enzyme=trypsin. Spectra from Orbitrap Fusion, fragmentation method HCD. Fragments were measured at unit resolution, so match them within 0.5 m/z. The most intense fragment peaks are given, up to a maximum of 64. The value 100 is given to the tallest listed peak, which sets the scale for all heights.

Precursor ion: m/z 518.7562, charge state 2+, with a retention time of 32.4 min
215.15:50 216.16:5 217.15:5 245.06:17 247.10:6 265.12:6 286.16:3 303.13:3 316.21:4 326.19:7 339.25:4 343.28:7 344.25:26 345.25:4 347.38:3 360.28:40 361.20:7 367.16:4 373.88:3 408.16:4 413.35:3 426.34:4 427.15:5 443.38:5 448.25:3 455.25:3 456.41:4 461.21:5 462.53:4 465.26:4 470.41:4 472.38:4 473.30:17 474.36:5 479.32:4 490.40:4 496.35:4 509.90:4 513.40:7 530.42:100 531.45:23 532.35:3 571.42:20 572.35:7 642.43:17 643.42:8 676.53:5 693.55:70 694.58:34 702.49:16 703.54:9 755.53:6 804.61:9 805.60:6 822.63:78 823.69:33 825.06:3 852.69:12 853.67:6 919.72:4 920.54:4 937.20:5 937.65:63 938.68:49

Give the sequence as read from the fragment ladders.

The precursor's neutral mass is 1035.498 Da, given m/z 518.7562 and charge 2+.

y series, C-terminal residue first, counted from water plus a proton (19.018):
y2 303.13: +284.11 = a mass that would fit F + H, or H + M(+15.99), or K/Q + R
y3 360.28: +57.15 = G
y4 473.30: +113.02 = L/I
y5 530.42: +57.12 = G
y6 693.55: +163.13 = Y
y7 822.63: +129.08 = E
y8 937.65: +115.02 = D
What remains between the final y ion and the whole peptide (MH+)? 98.86 = V

b series, N-terminal residue first, counted from a proton (1.007):
b2 215.15: +214.14 = a mass that would fit D + V, or L/I + T
b3 344.25: +129.10 = E

Together the steps give VDEYGLG<284.11>, with each open stretch written as its mass. Read L as L or I.

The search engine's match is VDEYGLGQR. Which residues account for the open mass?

284.11: QR, 284.160 by calculation
Its calculated mass is 1035.499 Da, and the precursor gives 1035.498.

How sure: 99%
Peaks accounted for: {"y2": 303.13, "y3": 360.28, "y4": 473.30, "y5": 530.42, "y6": 693.55, "y7": 822.63, "y8": 937.65, "b2": 215.15, "b3": 344.25, "y3-17": 343.28, "y4-17": 456.41, "y5-17": 513.40, "y6-17": 676.53, "y7-18": 804.61, "b3-18": 326.19, "a3": 316.21, "y3 M+1": 361.20, "y4 M+1": 474.36, "y5 M+1": 531.45, "y6 M+1": 694.58, "y7 M+1": 823.69}